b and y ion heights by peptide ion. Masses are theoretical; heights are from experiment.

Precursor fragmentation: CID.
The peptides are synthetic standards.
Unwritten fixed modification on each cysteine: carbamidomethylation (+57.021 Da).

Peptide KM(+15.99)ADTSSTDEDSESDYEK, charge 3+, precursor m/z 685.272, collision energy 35
231.604	0.004 b4 2+
276.138	0.093 b2
276.155	0.093 y2
282.128	0.016 b5 2+
347.175	0.024 b3
369.160	0.029 b7 2+
429.180	0.104 y7 2+
439.219	0.137 y3
462.202	0.065 b4
477.198	0.396 b9 2+
541.719	0.348 b10 2+
551.215	0.138 y9 2+
554.246	0.282 y4
563.249	0.122 b5
599.232	0.854 b11 2+
608.728	0.214 y10 2+
641.278	1.000 y5
642.748	0.664 b12 2+
650.281	0.455 b6
659.252	0.500 y11 2+
702.768	0.086 y12 2+
707.270	0.511 b13 2+
737.313	0.215 b7
746.284	0.036 y13 2+
750.786	0.207 b14 2+
770.320	0.355 y6
808.299	0.207 b15 2+
838.361	0.229 b8
854.321	0.090 y15 2+
857.352	0.470 y7
889.831	0.125 b16 2+
889.840	0.125 y16 2+
953.388	0.157 b9
954.352	0.798 b17 2+
972.379	0.331 y8
1082.431	0.152 b10
1101.422	0.093 y9
1197.458	0.065 b11
1216.449	0.047 y10

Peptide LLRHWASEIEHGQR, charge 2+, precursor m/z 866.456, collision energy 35
303.178	0.015 y2
360.199	0.058 y3
383.277	0.210 b3
432.746	0.003 b7 2+
478.233	0.016 y8 2+
497.258	1.000 y4
497.267	1.000 b8 2+
520.335	0.055 b4
553.809	0.003 b9 2+
606.791	0.027 y10 2+
618.330	0.034 b10 2+
626.300	0.086 y5
675.321	0.117 y11 2+
686.860	0.102 b11 2+
706.415	0.090 b5
715.370	0.143 b12 2+
739.385	0.442 y6
753.371	0.151 y12 2+
777.452	0.120 b6
779.400	0.249 b13 2+
809.914	0.054 y13 2+
868.427	0.002 y7
955.459	0.173 y8
993.526	0.398 b8
1026.496	0.292 y9
1106.611	0.129 b9
1212.576	0.275 y10
1235.653	0.922 b10
1349.635	0.556 y11
1372.712	0.088 b11
1429.734	0.031 b12
1557.792	0.157 b13

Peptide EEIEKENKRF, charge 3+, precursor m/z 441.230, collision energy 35
161.597	0.001 y2 2+
166.086	0.021 y1
225.645	0.013 y3 2+
259.092	0.059 b2
282.666	1.000 y4 2+
322.187	0.041 y2
347.188	0.067 y5 2+
372.177	0.019 b3
411.235	0.794 y6 2+
450.282	0.042 y3
475.756	0.711 y7 2+
500.751	0.005 b8 2+
501.219	0.026 b4
532.298	0.956 y8 2+
564.325	0.025 y4
578.801	0.255 b9 2+
596.820	0.046 y9 2+
629.314	0.009 b5
693.368	0.008 y5
758.357	0.034 b6
821.463	0.002 y6
1000.495	0.001 b8

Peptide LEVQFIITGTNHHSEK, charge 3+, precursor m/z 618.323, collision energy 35
243.134	0.213 b2
276.155	0.003 y2
319.156	0.001 y5 2+
342.202	0.041 b3
363.187	0.010 y3
376.178	0.003 y6 2+
426.702	0.003 y7 2+
455.212	0.029 y8 2+
470.261	0.020 b4
500.246	0.012 y4
505.736	0.033 y9 2+
562.278	0.051 y10 2+
618.820	0.001 y11 2+
637.305	0.005 y5
677.362	0.002 b12 2+
692.354	0.200 y12 2+
730.413	0.014 b6
745.891	0.003 b13 2+
751.348	0.006 y6
789.407	0.008 b14 2+
805.918	1.000 y14 2+
843.497	0.005 b7
852.396	0.018 y7
853.928	0.013 b15 2+
870.439	0.241 y15 2+
909.417	0.013 y8
944.545	0.003 b8
1001.567	0.001 b9
1010.465	0.022 y9
1102.614	0.001 b10
1123.549	0.007 y10
1216.657	0.001 b11
1236.633	0.002 y11
1353.716	0.001 b12
1383.702	0.001 y12

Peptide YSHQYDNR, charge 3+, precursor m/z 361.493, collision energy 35
145.085	0.001 y2 2+
175.119	0.034 y1
194.584	0.008 b3 2+
202.598	0.010 y3 2+
251.103	0.020 b2
258.614	0.030 b4 2+
284.130	0.095 y4 2+
289.162	0.249 y2
348.159	0.062 y5 2+
388.162	0.060 b3
397.659	0.156 b6 2+
404.189	0.135 y3
416.688	0.127 y6 2+
454.680	0.021 b7 2+
460.204	1.000 y7 2+
516.220	0.028 b4
567.252	0.041 y4
679.283	0.006 b5
695.311	0.029 y5

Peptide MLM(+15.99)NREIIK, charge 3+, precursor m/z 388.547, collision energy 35
147.113	0.033 y1
187.144	0.024 y3 2+
245.132	0.071 b2
260.197	0.017 y2
329.716	0.027 y5 2+
331.659	0.016 b5 2+
392.167	0.001 b3
396.181	0.015 b6 2+
452.723	0.060 b7 2+
460.255	0.608 y7 2+
502.324	0.014 y4
506.210	0.005 b4
509.265	0.020 b8 2+
516.797	1.000 y8 2+
658.425	0.001 y5
662.311	0.003 b5
772.468	0.001 y6
791.354	0.007 b6
904.438	0.021 b7
919.503	0.001 y7

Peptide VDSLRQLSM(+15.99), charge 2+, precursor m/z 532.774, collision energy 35
166.053	0.200 y1
215.103	0.126 b2
253.085	0.674 y2
286.164	0.001 b5 2+
302.135	0.068 b3
350.193	0.005 b6 2+
366.169	0.083 y3
382.210	0.005 y6 2+
406.735	0.011 b7 2+
415.219	0.029 b4
425.726	0.373 y7 2+
450.251	0.038 b8 2+
483.240	0.092 y8 2+
494.228	0.105 y4
571.320	0.158 b5
650.329	0.316 y5
699.378	0.131 b6
763.413	0.085 y6
812.462	1.000 b7
850.445	0.338 y7
899.495	0.505 b8
965.472	0.061 y8

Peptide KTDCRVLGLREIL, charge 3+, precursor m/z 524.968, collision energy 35
173.092	0.001 b3 2+
230.150	0.007 b2
245.186	0.003 y2
253.107	0.001 b4 2+
331.158	0.008 b5 2+
345.177	0.065 b3
374.229	0.001 y3
380.692	0.004 b6 2+
407.263	0.002 y7 2+
437.234	0.011 b7 2+
456.797	0.003 y8 2+
465.745	0.003 b8 2+
530.330	0.004 y4
534.848	0.005 y9 2+
600.338	0.008 b10 2+
614.863	0.781 y10 2+
643.414	0.008 y5
661.309	0.001 b5
664.859	0.021 b11 2+
672.377	0.546 y11 2+
700.435	0.060 y6
721.401	0.046 b12 2+
722.901	1.000 y12 2+
760.377	0.001 b6
813.519	0.018 y7
873.461	0.001 b7
912.588	0.009 y8
930.483	0.001 b8
1043.567	0.001 b9

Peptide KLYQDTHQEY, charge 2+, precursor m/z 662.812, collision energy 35
242.186	0.022 b2
311.124	0.006 y2
396.662	0.001 y6 2+
405.250	0.026 b3
439.182	0.044 y3
443.725	0.042 b7 2+
460.691	0.001 y7 2+
507.754	0.353 b8 2+
533.308	0.020 b4
542.223	0.012 y8 2+
572.275	1.000 b9 2+
576.241	0.065 y4
598.765	0.007 y9 2+
648.335	0.236 b5
677.289	0.136 y5
749.383	0.036 b6
792.316	0.063 y6
886.442	0.308 b7
920.374	0.036 y7
1014.500	0.109 b8
1083.438	0.119 y8
1143.543	0.003 b9
1196.522	0.077 y9

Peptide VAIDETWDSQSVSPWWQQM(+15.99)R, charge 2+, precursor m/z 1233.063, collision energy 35
450.213	0.034 y3
528.266	0.004 b5
578.271	0.062 y4
629.314	0.023 b6
764.351	0.106 y5
768.357	0.001 y12 2+
815.393	0.028 b7
918.910	0.005 y14 2+
930.420	0.082 b8
950.430	0.019 y6
1017.452	0.020 b9
1047.483	0.690 y7
1091.468	0.018 y17 2+
1134.515	1.000 y8
1145.511	0.119 b10
1148.010	0.042 y18 2+
1183.529	0.003 y19 2+
1320.615	0.205 y10
1331.611	0.112 b12
1418.643	0.125 b13
1448.674	0.023 y11
1535.706	0.088 y12
1650.733	0.077 y13
1701.776	0.051 b15
1836.812	0.017 y14
1887.855	0.041 b16
1937.860	0.016 y15

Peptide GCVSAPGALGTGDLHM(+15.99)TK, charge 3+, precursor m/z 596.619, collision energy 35
198.102	0.002 y3 2+
218.059	0.091 b2
248.160	0.001 y2
317.128	0.089 b3
380.687	0.001 y6 2+
395.196	0.002 y3
404.160	0.015 b4
409.197	0.001 y7 2+
459.721	0.002 y8 2+
475.197	0.037 b5
488.232	0.003 y9 2+
532.255	0.003 y4
544.774	0.003 y10 2+
572.250	0.003 b6
580.292	0.001 y11 2+
645.339	0.002 y5
657.330	0.169 y13 2+
736.364	1.000 y15 2+
760.366	0.001 y6
770.848	0.001 b16 2+
785.898	0.709 y16 2+
813.392	0.001 b9
817.387	0.002 y7
821.372	0.001 b17 2+
870.414	0.001 b10
918.435	0.001 y8
975.456	0.003 y9
1028.483	0.001 b12
1088.541	0.001 y10
1143.510	0.001 b13
1159.578	0.001 y11

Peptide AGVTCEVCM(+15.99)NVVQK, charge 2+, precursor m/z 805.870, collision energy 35
228.134	0.005 b3
275.171	0.133 y2
329.182	0.057 b4
374.240	0.501 y3
447.712	0.007 y7 2+
473.308	0.109 y4
489.213	0.057 b5
497.246	0.005 y8 2+
561.768	0.032 y9 2+
587.351	0.228 y5
618.255	0.133 b6
641.783	0.168 y10 2+
692.307	0.549 y11 2+
717.324	0.368 b7
734.387	0.263 y6
741.841	0.164 y12 2+
770.352	0.061 y13 2+
877.354	0.143 b8
894.417	1.000 y7
993.486	0.457 y8
1024.390	0.157 b9
1122.528	0.279 y9
1138.433	0.084 b10
1237.501	0.634 b11
1282.559	0.208 y10
1336.569	0.423 b12
1383.607	0.062 y11
1464.628	0.272 b13
1482.675	0.007 y12

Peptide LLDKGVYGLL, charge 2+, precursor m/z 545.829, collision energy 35
227.175	0.162 b2
245.186	0.099 y2
264.163	0.003 b5 2+
302.207	0.081 y3
342.202	0.055 b3
375.231	0.023 y7 2+
395.229	0.033 b7 2+
423.740	0.145 b8 2+
465.271	0.368 y4
470.297	0.069 b4
480.282	1.000 b9 2+
489.287	0.137 y9 2+
527.319	0.380 b5
564.339	0.009 y5
621.361	0.030 y6
626.387	0.235 b6
749.456	0.048 y7
789.451	0.215 b7
846.472	0.297 b8
864.483	0.554 y8
959.556	0.414 b9
977.567	0.035 y9

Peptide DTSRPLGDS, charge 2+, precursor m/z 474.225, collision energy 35
217.082	0.221 b2
221.077	0.064 y2
278.098	0.067 y3
279.138	0.013 b5 2+
304.114	0.012 b3
322.672	0.005 y6 2+
335.680	0.016 b6 2+
364.190	0.044 b7 2+
366.188	0.073 y7 2+
391.182	0.136 y4
416.712	0.108 y8 2+
421.704	1.000 b8 2+
460.215	0.824 b4
488.235	0.377 y5
557.268	0.023 b5
644.336	0.106 y6
670.352	0.309 b6
727.373	0.124 b7
731.368	0.532 y7
832.416	0.004 y8
842.400	0.281 b8